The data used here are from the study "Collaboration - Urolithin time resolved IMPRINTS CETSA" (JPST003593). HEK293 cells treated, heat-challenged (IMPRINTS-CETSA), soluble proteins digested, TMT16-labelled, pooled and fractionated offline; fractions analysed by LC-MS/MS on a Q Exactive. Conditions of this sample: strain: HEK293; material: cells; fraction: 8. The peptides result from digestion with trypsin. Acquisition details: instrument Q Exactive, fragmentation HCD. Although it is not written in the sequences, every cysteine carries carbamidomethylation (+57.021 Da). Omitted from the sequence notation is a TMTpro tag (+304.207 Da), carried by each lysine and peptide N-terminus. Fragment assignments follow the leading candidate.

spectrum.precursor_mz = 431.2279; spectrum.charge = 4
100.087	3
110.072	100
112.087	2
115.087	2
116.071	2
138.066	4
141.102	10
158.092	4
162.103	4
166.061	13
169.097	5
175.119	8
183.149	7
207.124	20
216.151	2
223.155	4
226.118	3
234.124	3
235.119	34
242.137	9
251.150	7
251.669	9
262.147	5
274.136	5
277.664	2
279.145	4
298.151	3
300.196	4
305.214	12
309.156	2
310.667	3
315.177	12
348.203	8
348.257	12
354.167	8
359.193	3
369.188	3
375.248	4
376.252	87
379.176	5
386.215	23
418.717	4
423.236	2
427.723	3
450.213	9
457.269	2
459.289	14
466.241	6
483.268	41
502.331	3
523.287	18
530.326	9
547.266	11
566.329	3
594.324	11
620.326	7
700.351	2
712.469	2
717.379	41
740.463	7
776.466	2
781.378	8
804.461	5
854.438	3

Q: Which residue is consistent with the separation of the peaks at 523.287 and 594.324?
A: The spacing comes out at 71.037. That corresponds to alanine (A), residue mass 71.037.

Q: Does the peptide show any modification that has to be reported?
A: Yes, it is modified: oxidation on M2 and oxidation on M12.

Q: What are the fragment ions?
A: {"y1": 175.119, "y3": 379.176, "y4": 450.213, "y5": 547.266, "y5^2": 274.136, "y7": 781.378, "b1": 376.252, "b2": 523.287, "b3": 594.324, "b5": 804.461, "y1-NH3": 158.092, "y3-CH4SO": 315.177, "y4-CH4SO": 386.215, "y5-CH4SO": 483.268, "y5-CH4SO^2": 242.137, "y6-CH4SO": 620.326, "y7-CH4SO": 717.379, "y8-CH4SO": 854.438, "b2-CH4SO": 459.289, "b3-CH4SO": 530.326, "b5-CH4SO": 740.463, "a1": 348.257, "a3": 566.329, "a5": 776.466, "internal-AP-CO": 141.102, "internal-AP": 169.097, "internal-HP-CO": 207.124, "internal-LH-CO": 223.155, "internal-PAG": 226.118, "internal-HP": 235.119, "internal-LH": 251.150, "internal-PLH": 348.203, "H immonium": 110.072, "R-NH3 immonium": 112.087, "intact tag": 305.214}

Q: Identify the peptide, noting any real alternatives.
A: AM(+15.99)APLHPHPAGM(+15.99)R, probability 0.99